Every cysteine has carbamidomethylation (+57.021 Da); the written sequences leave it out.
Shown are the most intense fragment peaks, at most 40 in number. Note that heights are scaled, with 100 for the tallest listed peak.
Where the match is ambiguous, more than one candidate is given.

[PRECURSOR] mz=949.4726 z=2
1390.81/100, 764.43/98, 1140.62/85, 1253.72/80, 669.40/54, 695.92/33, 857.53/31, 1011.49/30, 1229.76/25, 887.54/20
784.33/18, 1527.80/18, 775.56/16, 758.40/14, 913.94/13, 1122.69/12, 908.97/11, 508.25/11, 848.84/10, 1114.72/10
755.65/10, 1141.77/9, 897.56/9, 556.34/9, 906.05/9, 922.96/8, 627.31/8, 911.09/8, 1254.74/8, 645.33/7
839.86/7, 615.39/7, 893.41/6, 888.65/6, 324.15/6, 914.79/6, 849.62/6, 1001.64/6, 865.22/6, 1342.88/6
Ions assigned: 556.34 y4, 669.40 y5 +L, 784.33 y6 +D, 897.56 y7 +L, 1011.49 y8 +N, 1140.62 y9 +E, 1253.72 y10 +I, 1390.81 y11 +H, 695.92 y11²⁺, 1527.80 y12 +H, 764.43 y12²⁺, 857.53 y13²⁺ +W, 906.05 y14²⁺ +P, 508.25 b4, 645.33 b5 +H, 758.40 b6 +I, 887.54 b7 +E, 1001.64 b8 +N, 1114.72 b9 +L, 1229.76 b10 +D, 615.39 b10²⁺, 1342.88 b11 +L, 1122.69 y9-H2O, 755.65 y12-H2O²⁺, 627.31 b5-H2O, 888.65 b7 13C, 1141.77 y9 13C, 1254.74 y10 13C
ID: SPWHHIENLDLFFSR, 0.99
Mods: none; Calculated mass: 1896.9271 Da; Matched intensity: 88%; From protein: Autophagy-related protein 9A (Atg9a, Q5FWU3); Residues: 35-49; Observed mass: 1896.931 Da; Order taken from the database: F12-R15

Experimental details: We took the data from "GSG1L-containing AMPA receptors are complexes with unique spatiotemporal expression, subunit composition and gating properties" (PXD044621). Sample organism: Rattus norvegicus. Recorded for this sample: material: brain membranes; extract: affinity purified protein complexes, in-gel tryptic digest. Digestion was done with trypsin. The mass spectrometer was LTQ Orbitrap Elite. Low-resolution MS/MS; allow 0.5 m/z on fragment masses.